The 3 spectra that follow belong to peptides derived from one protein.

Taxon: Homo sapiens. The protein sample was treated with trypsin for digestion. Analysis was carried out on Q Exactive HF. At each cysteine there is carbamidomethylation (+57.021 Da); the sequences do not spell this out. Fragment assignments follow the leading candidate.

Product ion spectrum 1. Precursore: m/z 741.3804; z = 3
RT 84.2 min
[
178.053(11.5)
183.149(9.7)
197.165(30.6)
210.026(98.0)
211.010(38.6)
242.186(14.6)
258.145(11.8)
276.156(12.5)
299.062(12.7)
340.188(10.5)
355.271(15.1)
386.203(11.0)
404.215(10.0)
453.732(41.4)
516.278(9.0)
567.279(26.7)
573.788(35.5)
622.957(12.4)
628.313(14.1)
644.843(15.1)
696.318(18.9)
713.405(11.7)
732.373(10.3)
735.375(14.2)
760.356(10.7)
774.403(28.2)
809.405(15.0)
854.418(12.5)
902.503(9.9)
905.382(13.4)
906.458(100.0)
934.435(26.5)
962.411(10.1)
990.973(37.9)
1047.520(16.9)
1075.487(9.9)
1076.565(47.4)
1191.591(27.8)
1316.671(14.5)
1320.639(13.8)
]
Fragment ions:
m/z 276.156: y2+
m/z 404.215: y3+
m/z 567.279: y4+
m/z 696.318: y5+
m/z 809.405: y6+
m/z 906.458: y7+
m/z 453.732: y7++
m/z 1076.565: y9+
m/z 1191.591: y10+
m/z 1320.639: y11+
m/z 854.418: y15++
m/z 934.435: y16++
m/z 990.973: y17++
m/z 1047.520: y18++
m/z 242.186: b2+
m/z 355.271: b3+
m/z 774.403: b7+
m/z 902.503: b8+
m/z 516.278: b9++
m/z 573.788: b10++
m/z 1316.671: b12+
m/z 258.145: y2-H2O+
m/z 386.203: y3-H2O+
m/z 735.375: parent-H2O+++
m/z 340.188: int. PLE
m/z 760.356: int. PLEYQE
Candidate: KIICMGAKEN[Deamidated]GLPLEYQEK, 99%

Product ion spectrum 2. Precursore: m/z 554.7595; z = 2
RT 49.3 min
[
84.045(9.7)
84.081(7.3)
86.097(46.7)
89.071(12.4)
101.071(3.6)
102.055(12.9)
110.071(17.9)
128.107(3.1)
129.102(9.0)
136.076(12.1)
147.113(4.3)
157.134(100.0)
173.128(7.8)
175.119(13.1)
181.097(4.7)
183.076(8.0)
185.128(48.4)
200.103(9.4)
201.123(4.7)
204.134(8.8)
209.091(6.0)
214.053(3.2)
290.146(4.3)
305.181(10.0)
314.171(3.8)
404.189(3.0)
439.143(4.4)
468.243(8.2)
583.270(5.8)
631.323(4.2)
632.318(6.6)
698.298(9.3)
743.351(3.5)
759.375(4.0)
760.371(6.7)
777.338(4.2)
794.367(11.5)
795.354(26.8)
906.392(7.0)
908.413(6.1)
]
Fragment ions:
m/z 147.113: y1+
m/z 204.134: y2+
m/z 305.181: y3+
m/z 468.243: y4+
m/z 583.270: y5+
m/z 698.298: y6+
m/z 795.354: y7+
m/z 185.128: b2+
m/z 314.171: b3+
m/z 129.102: y1-H2O+
m/z 777.338: y7-H2O+
m/z 906.392: y8-H2O+
m/z 157.134: a2+
m/z 84.045: imm(E-H2O)
m/z 84.081: imm(K-NH3)
m/z 86.097: imm(L/I)
m/z 102.055: imm(E)
m/z 136.076: imm(Y)
Candidate: AIEPN[Deamidated]DYTGK, 99%

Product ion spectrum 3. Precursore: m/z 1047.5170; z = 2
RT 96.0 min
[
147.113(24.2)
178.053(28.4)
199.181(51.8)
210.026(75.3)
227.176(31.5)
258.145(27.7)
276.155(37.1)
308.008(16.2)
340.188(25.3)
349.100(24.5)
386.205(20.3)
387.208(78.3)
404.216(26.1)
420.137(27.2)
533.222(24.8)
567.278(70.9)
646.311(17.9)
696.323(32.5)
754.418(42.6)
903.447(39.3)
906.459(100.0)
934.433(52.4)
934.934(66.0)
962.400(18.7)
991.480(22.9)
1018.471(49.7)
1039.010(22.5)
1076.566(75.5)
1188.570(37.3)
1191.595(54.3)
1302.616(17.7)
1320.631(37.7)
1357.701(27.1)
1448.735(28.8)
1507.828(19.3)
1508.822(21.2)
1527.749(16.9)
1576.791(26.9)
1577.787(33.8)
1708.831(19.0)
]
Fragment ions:
m/z 147.113: y1+
m/z 276.155: y2+
m/z 404.216: y3+
m/z 567.278: y4+
m/z 696.323: y5+
m/z 906.459: y7+
m/z 1076.566: y9+
m/z 1191.595: y10+
m/z 1320.631: y11+
m/z 1448.735: y12+
m/z 1576.791: y14+
m/z 934.433: y16++
m/z 227.176: b2+
m/z 387.208: b3+
m/z 646.311: b6+
m/z 903.447: b8+
m/z 1018.471: b9+
m/z 1188.570: b11+
m/z 1527.749: b14+
m/z 258.145: y2-H2O+
m/z 386.205: y3-H2O+
m/z 1302.616: y11-H2O+
m/z 199.181: a2+
m/z 1039.010: parent-NH3++
m/z 340.188: int. PLE
m/z 349.100: int. CMG
m/z 420.137: int. CMGA
m/z 934.934: y16++ isotope
m/z 1577.787: y14+ isotope
Candidate: IICMGAKEN[Deamidated]GLPLEYQEK, 99%

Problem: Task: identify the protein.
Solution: Gamma-glutamylcyclotransferase (GGCT, O75223).

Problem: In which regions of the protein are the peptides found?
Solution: KIICMGAKENGLPLEYQEK (141-159), IICMGAKENGLPLEYQEK (142-159), AIEPNDYTGK (162-171).

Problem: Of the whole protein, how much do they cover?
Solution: Covered residues: 29/188 (15%).